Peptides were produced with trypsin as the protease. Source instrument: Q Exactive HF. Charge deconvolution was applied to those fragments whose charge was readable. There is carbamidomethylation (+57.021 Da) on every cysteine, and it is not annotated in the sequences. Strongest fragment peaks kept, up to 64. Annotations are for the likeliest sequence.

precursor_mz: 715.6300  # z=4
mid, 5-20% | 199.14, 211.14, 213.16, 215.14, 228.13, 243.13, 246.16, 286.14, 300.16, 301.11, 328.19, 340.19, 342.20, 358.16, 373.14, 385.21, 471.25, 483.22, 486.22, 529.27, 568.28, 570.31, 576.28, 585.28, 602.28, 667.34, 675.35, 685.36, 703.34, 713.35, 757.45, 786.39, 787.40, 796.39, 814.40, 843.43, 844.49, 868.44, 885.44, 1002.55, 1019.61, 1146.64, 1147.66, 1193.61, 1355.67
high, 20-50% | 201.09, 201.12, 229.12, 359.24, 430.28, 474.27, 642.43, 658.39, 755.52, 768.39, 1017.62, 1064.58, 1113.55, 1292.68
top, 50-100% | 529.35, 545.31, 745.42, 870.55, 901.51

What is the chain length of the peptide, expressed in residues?
Length: 27 residues.

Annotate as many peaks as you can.
199.14,internal-VV
201.09,b(2)
201.12,internal-SI
213.16,internal-IV
215.14,internal-LE-CO
228.13,internal-VQ
229.12,internal-EV
243.13,internal-LE
246.16,y(2)
286.14,internal-EVG
300.16,b(3)
328.19,internal-VVE
342.20,internal-LDL
358.16,internal-DLE
359.24,y(3)
385.21,internal-VGEV
471.25,internal-LDLE
474.27,y(4)
486.22,b(5)
545.31,y(5)
585.28,b(6)
658.39,y(6)
713.35,b(7)
745.42,y(7)
786.39,a(8)
796.39,b(8)-H2O
814.40,b(8)
844.49,y(8)
885.44,b(9)
901.51,y(9)
1064.58,y(10)
1113.55,b(11)
1193.61,y(11)
1292.68,y(12)
1355.67,b(13)

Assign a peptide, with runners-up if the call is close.
AEVGEVQTALDLEIVVEYGVSIADLAR (0.99)

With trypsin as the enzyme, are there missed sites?
None.

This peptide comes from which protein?
Alkaline shock protein 23 (SRIMR7_31900, A0ABY3Z9P9), residues 89 to 115.

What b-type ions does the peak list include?
b2, b3, b5, b6, b7, b8, b9, b11 and b13.